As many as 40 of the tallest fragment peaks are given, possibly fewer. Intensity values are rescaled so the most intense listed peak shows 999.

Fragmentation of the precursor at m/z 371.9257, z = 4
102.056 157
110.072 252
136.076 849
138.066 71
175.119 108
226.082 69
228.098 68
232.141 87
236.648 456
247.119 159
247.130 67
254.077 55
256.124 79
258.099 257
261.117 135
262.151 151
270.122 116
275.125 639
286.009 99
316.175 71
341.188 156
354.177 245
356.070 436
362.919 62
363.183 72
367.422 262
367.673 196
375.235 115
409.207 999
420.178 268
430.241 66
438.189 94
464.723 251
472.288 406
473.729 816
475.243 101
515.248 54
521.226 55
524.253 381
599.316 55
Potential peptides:
#1 HHYTEGERGWGR (prob. 0.99)
Modified residues: none
Peaks accounted for:
102.056 157 E immonium
110.072 252 H immonium
136.076 849 Y immonium
138.066 71 b2++
175.119 108 y1
226.082 69 ?
228.098 68 ?
232.141 87 y2
236.648 456 ?
247.119 159 ?
247.130 67 a2
254.077 55 ?
256.124 79 ?
258.099 257 ?
261.117 135 b4-H2O++
262.151 151 ?
270.122 116 b4++
275.125 639 b2
286.009 99 ?
316.175 71 y5++
341.188 156 ?
354.177 245 ?
356.070 436 ?
362.919 62 ?
363.183 72 ?
367.422 262 precursor-H2O++++
367.673 196 precursor-NH3++++
375.235 115 ?
409.207 999 y7++
420.178 268 b3-H2O
430.241 66 ?
438.189 94 b3
464.723 251 y8-H2O++
472.288 406 ?
473.729 816 y8++
475.243 101 y4
515.248 54 y9-H2O++
521.226 55 b4-H2O
524.253 381 y9++
599.316 55 ?

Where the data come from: Derived from Homo sapiens. Conditions of this sample: strain: U2OS; material: cells; method: Q Exactive HF; fraction: F3. The proteins had been digested by trypsin. Ions fragmented via HCD.